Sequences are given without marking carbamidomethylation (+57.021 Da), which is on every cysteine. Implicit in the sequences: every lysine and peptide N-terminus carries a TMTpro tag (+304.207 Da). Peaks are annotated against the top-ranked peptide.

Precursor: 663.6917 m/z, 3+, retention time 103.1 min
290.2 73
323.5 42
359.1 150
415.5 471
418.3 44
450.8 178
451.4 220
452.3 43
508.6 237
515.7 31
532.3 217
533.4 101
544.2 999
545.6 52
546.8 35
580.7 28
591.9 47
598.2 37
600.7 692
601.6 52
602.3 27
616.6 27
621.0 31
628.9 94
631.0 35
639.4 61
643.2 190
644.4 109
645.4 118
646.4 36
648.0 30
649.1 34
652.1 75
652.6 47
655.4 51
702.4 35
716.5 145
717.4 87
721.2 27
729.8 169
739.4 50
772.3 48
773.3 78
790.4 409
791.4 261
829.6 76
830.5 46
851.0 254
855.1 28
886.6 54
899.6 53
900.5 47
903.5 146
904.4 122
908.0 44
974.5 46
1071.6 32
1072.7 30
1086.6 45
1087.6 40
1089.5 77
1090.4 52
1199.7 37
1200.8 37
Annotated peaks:
y2+	290.2
b5++	415.5
y3+	418.3
b6++	450.8
b7++	508.6
y4+	532.3
y4+ 13C	533.4
b8++	544.2
y10++	580.7
b9++	600.7
y5-H2O+	643.2
b3+	645.4
b3+ 13C	646.4
b4+	716.5
b4+ 13C	717.4
y13++ or b11++	729.8
y6-H2O+	772.3
y6-NH3+	773.3
y6+	790.4
y6+ 13C	791.4
b5+	829.6
b5+ 13C	830.5
y7+	903.5
b14++	908.0
y8+	974.5
b8+	1086.6
y9+	1089.5
y9+ 13C	1090.4
b9+	1199.7
Top hit: QVIALADAIEENQDR [near certain, 99%]
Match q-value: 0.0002
Protein: Protein PTHB1 (Bbs9, Q811G0)
Position in protein: 704-718
Taxon: Mus musculus
Observed mass: 1988.053 Da
Order taken from the database: Q1-I3

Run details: Organism(s): Mus musculus. Peptides were produced with trypsin as the protease. The measurements used Orbitrap Eclipse as the mass spectrometer and CID for fragmentation. Fragment m/z values are accurate only to about 0.5.